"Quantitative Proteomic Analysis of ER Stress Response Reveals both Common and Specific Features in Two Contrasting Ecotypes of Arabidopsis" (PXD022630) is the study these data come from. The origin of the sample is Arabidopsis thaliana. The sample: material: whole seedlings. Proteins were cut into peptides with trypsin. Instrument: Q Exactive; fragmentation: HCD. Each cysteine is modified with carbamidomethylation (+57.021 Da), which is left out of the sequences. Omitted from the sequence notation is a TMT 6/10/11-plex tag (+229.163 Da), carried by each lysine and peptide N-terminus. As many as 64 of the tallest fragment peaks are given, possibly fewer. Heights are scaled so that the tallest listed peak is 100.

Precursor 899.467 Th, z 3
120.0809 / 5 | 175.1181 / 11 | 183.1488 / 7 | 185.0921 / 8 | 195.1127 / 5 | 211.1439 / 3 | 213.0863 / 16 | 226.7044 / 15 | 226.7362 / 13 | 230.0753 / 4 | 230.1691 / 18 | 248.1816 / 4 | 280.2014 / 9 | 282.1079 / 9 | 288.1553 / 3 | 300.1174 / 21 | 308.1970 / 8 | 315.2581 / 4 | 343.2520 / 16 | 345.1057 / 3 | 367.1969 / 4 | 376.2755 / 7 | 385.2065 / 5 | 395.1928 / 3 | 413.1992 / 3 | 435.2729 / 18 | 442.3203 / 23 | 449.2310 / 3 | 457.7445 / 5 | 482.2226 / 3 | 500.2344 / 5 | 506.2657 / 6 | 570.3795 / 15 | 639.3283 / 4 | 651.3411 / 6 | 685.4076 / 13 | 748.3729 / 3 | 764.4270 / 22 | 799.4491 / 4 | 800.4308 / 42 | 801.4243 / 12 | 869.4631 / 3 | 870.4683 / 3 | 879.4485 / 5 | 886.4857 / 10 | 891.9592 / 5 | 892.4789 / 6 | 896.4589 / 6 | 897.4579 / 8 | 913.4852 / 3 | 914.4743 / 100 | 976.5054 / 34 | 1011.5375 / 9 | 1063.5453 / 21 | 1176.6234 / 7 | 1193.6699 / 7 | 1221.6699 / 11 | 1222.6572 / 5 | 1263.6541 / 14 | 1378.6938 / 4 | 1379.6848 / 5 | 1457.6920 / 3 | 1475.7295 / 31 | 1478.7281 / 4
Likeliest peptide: IVQDDNPPIPDSLSPDITDFLR 0.99
PTMs: only the fixed ones
Formula: C117[13C]4H191N28[15N]O40
Theoretical neutral mass: 2695.3908 Da
Bonds covered: 18 of 21
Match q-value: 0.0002
Precursor neutral mass: 2695.379 Da
Identified fragments:
120.0809 immonium F
175.1181 y1
183.1488 int PI-CO
185.0921 int SP
195.1127 int PP
211.1439 int PI
213.0863 int PD
230.0753 int DN
230.1691 cleaved tag
282.1079 int PDS-H2O
288.1553 int SLS
300.1174 int PDS
308.1970 int PPI
315.2581 a1
343.2520 b1
345.1057 int DDN
385.2065 int SLSP
413.1992 int IPDS
435.2729 y3
442.3203 b2
500.2344 int PDSLS
570.3795 b3
651.3411 y5
685.4076 b4
764.4270 y6
800.4308 b5
801.4243 b5 13C
879.4485 y7
886.4857 a6
891.9592 y16^2+
896.4589 b6-H2O
897.4579 b6-NH3
914.4743 b6
976.5054 y8
1011.5375 b7
1063.5453 y9
1176.6234 y10
1193.6699 a9
1221.6699 b9
1222.6572 b9 13C
1263.6541 y11
1378.6938 y12
1379.6848 y12 13C
1475.7295 y13